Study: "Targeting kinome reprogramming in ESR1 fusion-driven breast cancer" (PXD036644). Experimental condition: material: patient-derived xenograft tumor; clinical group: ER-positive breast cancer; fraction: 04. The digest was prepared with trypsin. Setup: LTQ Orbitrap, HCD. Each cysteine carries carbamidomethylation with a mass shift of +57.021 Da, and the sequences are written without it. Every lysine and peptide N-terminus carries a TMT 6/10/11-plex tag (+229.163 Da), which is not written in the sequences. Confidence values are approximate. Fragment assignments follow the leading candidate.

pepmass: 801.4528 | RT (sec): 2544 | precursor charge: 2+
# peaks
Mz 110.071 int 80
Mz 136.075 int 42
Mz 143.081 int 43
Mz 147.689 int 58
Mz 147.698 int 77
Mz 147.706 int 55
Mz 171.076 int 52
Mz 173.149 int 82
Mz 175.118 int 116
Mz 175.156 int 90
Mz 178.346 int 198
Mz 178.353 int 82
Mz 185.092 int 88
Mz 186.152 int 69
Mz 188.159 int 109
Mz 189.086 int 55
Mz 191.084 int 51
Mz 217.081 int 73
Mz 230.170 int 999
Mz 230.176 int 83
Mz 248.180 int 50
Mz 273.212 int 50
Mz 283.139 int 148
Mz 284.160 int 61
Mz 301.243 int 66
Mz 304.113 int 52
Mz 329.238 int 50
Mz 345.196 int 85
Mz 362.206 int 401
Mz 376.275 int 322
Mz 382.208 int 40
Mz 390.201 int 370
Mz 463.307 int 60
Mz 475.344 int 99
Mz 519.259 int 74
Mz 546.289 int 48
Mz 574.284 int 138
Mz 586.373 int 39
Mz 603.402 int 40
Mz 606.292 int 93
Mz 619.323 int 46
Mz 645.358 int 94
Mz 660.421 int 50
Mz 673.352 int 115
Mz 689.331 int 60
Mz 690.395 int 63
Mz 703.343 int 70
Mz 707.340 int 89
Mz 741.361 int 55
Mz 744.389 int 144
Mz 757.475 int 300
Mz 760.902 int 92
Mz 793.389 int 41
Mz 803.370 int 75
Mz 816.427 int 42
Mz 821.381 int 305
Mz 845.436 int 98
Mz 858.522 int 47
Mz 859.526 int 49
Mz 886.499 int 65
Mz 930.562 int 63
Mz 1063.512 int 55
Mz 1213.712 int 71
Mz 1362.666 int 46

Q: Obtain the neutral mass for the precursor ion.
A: 1600.891 Da, calculated as (m/z − 1.00728) × 2.

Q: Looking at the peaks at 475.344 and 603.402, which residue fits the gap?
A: Observed 128.058, residue mass 128.059, matched to glutamine (Q).

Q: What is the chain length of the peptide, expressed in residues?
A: 11 residues in total.

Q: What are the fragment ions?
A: tag ion 230.170, internal PGQ 283.139, internal PSV 284.160, a1 362.206, y1 376.275, internal PGQV 382.208, b1 390.201, y2 475.344, a3 546.289, b3 574.284, y3-NH3 586.373, y3 603.402, a4 645.358, y4 660.421, b4 673.352, b5 744.389, y5 757.475, b6 845.436, y6 858.522, y6 iso1 859.526

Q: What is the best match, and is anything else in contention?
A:
- CPSVATPGQVK: 99%

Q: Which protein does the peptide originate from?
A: E3 ubiquitin-protein ligase RNF14 (RNF14, Q9UBS8, Homo sapiens), residues 270 to 280; it is shared, with other genes numbering 1.

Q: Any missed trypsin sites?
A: No missed cleavages.